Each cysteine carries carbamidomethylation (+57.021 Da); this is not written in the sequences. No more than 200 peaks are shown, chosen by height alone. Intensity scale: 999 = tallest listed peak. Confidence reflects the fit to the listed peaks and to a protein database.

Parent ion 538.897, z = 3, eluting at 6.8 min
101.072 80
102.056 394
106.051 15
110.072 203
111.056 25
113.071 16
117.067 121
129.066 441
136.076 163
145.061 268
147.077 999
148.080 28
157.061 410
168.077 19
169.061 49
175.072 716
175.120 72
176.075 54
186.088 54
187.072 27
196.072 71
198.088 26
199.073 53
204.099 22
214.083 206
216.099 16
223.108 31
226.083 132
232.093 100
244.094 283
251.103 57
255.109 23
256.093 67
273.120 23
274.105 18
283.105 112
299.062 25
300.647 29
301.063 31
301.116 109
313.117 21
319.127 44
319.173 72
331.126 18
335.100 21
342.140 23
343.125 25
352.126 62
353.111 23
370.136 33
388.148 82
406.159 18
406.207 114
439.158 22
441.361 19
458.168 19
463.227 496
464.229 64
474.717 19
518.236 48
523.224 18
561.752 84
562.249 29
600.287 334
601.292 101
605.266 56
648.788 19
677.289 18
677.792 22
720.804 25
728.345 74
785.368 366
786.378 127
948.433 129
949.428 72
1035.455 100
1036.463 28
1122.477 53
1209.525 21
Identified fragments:
m/z 101.072: imm(Q)
m/z 110.072: imm(H)
m/z 117.067: internal SG-CO
m/z 136.076: imm(Y)
m/z 145.061: internal SG
m/z 147.077: a_2
m/z 148.080: a_2 M+1
m/z 157.061: b_2-H2O
m/z 175.072: b_2
m/z 175.120: y_1
m/z 176.075: b_2 M+1
m/z 186.088: internal GQ
m/z 214.083: internal SSG-H2O
m/z 223.108: y_5-H2O++
m/z 232.093: internal SSG
m/z 244.094: b_3-H2O
m/z 251.103: internal SY
m/z 300.647: y_6++
m/z 301.116: b_4-H2O
m/z 319.127: b_4
m/z 319.173: y_3
m/z 388.148: b_5-H2O
m/z 406.159: b_5
m/z 406.207: y_4
m/z 463.227: y_5
m/z 464.229: y_5 M+1
m/z 474.717: y_9++
m/z 518.236: y_10++
m/z 561.752: y_11++
m/z 562.249: y_11++ M+1
m/z 600.287: y_6
m/z 601.292: y_6 M+1
m/z 605.266: y_12++
m/z 648.788: y_13++
m/z 677.289: y_14++
m/z 677.792: y_14++ M+1
m/z 720.804: y_15++
m/z 728.345: y_7
m/z 785.368: y_8
m/z 786.378: y_8 M+1
m/z 948.433: y_9
m/z 1035.455: y_10
m/z 1036.463: y_10 M+1
m/z 1209.525: y_12
Putative peptide: SSSGSSSSYGQHGSGSR (99%)
Chemical formula: C61H95N23O29; Calculated mass: 1613.6666 Da; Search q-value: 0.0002; Protein match: Hornerin (HRNR, Q86YZ3); Taxon: Homo sapiens; Stretches of unproven order: G15-S16

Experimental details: Origin (species): Homo sapiens. Proteolysis was carried out with trypsin. MS2 spectra: HCD, acquired on Orbitrap Fusion Lumos.